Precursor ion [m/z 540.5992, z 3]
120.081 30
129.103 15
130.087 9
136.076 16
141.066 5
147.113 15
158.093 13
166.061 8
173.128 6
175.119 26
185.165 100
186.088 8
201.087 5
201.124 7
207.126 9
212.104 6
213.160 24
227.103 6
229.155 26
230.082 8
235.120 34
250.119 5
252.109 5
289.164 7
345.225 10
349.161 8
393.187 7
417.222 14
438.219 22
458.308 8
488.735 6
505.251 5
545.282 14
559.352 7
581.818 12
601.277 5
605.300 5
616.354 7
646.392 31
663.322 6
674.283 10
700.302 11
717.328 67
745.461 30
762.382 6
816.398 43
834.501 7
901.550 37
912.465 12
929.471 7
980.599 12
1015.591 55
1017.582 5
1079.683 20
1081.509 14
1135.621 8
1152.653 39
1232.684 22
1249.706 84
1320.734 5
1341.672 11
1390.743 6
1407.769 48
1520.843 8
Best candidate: NAGTAEFLVD(cam)QQNR
Posterior probability: 0.90
Elemental formula: C67H106N22O25
Precursor error: +3.6 ppm
Bonds covered: 7 of 13
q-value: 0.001
Residues whose order the peaks leave open: N1-A2, G3-L8
Peak assignments:
m/z 120.081: F immonium
m/z 158.093: a2
m/z 175.119: y1
m/z 186.088: b2
m/z 289.164: y2
m/z 417.222: y3
m/z 545.282: y4
m/z 674.283: b7-NH3
m/z 700.302: y5-NH3
m/z 717.328: y5
m/z 816.398: y6
m/z 912.465: y7-NH3

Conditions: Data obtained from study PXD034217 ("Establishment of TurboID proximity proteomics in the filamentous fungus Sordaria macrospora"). Source species: Sordaria macrospora. Sample details: material: mycelium; medium: Sordaria Westergaard's medium with 50 nM biotin and 40 mg/L arginine; time: 4 days growth; treatment: biotin boost 10 µM, 30 min; extract: biotin affinity purification (Strep-Tactin). Peptides were generated by digestion with trypsin. Mass spectrometer: Q Exactive HF. The software merged each recognised isotope cluster into one peak at charge 1.